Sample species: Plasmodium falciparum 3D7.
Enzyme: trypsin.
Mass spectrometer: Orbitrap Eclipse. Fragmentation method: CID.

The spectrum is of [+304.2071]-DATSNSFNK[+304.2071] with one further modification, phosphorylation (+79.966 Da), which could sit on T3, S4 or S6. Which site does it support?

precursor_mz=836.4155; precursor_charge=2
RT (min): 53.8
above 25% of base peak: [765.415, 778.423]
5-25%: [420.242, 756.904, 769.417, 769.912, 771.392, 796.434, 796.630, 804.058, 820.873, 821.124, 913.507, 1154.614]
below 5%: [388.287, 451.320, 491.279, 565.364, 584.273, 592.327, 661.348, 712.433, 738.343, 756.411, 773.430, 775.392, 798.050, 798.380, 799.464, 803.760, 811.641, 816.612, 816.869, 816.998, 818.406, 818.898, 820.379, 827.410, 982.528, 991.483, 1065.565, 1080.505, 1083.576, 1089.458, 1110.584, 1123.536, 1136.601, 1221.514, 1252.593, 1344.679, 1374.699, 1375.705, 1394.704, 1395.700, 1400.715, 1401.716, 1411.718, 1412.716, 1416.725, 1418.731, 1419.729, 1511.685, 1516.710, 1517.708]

It is on S4, making the peptide [+304.2071]-DATS[+79.9663]NSFNK[+304.2071]. A fit to b3+ at 592.327 and y6+ at 1080.505 is obtained with S4 and not with T3. For y4+ at 799.464 and y5+ at 913.507, S4 gives a match and placement on S6 gives none.

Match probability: 99%
Annotation: b1+ = 420.242 | y1+ = 451.320 | b2+ = 491.279 | y2+ = 565.364 | b3+ = 592.327 | b4-H3PO4+ = 661.348 | y3+ = 712.433 | b5-H3PO4+ = 775.392 | y4+ = 799.464 | prec-H2O++ = 827.410 | y5+ = 913.507 | y6-H3PO4+ = 982.528 | y6+ = 1080.505 | y7-H3PO4+ = 1083.576 | b7-H2O+ = 1089.458 | b8-H3PO4+ = 1123.536 | y8-H3PO4+ = 1154.614 | b8+ = 1221.514 | y8+ = 1252.593